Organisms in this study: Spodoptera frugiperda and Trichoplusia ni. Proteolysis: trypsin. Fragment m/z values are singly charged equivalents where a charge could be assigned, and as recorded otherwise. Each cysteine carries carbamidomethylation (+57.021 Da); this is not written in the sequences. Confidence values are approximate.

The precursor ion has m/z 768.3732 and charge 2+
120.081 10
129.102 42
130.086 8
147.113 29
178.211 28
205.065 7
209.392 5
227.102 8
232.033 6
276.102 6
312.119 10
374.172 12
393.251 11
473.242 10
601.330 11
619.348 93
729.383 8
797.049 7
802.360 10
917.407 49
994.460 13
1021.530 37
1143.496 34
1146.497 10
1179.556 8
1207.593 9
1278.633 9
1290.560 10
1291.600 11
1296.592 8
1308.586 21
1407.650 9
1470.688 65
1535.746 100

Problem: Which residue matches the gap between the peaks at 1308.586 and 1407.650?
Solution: The gap amounts to 99.064; the matching residue is valine (V) at residue mass 99.068.

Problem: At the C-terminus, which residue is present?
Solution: The residue is lysine (K).

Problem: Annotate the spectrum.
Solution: 147.113 y1 +K, 393.251 y3 +FV, 619.348 y5 +PE, 994.460 y8 +MED, 1308.586 y11 +ENA, 1407.650 y12 +V, 917.407 b8, 1143.496 b10 +PE, 1290.560 b11 +F, 129.102 y1-H2O, 130.086 y1-NH3, 601.330 y5-H2O, 1535.746 p, 227.102 int PE, 374.172 int PEF, 473.242 int PEFV, 120.081 immonium F

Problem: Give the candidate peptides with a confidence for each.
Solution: KVENAMEDPEFVK, probability 0.99

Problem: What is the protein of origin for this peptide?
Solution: Uncharacterized protein LOC113494796 (LOC113494796, A0A7E5VL84, Trichoplusia ni), residues 1333 to 1345.

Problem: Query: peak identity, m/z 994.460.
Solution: You are looking at y8 at m/z 994.460, which corresponds to the last 8 residues (MEDPEFVK), charge 1+.

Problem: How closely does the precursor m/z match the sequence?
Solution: The computed m/z is 768.3741; the error is therefore -1.2 ppm.